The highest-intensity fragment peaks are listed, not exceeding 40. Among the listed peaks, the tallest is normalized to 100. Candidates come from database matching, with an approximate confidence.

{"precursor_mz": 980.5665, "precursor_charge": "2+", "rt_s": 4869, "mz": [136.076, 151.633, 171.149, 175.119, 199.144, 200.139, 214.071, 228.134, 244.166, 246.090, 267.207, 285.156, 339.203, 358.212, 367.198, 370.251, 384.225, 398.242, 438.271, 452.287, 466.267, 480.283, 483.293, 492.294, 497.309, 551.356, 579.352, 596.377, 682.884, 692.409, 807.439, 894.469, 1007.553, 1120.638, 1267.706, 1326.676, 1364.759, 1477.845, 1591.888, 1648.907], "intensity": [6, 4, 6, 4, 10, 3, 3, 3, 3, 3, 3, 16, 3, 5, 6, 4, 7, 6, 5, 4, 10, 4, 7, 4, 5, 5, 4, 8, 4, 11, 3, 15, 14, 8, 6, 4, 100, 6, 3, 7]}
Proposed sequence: VVLGNLPFLLSDTVGFIR (50%) / VVIGNLPFLLSDTVGFIR (50%)
Peak labels, taking the likeliest candidate: 171.149 = a2, 175.119 = y1, 199.144 = b2, 200.139 = internal-NL-CO, 228.134 = internal-NL, 285.156 = internal-LGN, 358.212 = internal-LPF, 384.225 = internal-VLGN, 398.242 = internal-LGNL, 466.267 = b5-NH3, 483.293 = b5, 492.294 = y4, 579.352 = b6-NH3, 596.377 = b6, 682.884 = y12++, 692.409 = y6, 807.439 = y7, 894.469 = y8, 1007.553 = y9, 1120.638 = y10, 1267.706 = y11, 1364.759 = y12, 1477.845 = y13, 1591.888 = y14, 1648.907 = y15

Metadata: Sample origin: Maribacter sp. MAR_2009_72. Sample conditions: strain: MAR_2009_72 (DSM 29384); material: cells; medium: HaHa_100V with 0.3 g/L casamino acids; treatment: galactose; dose: 2 g/L; time: harvest at OD600 0.25. Protease used: trypsin. Spectra were recorded on Q Exactive HF using HCD fragmentation.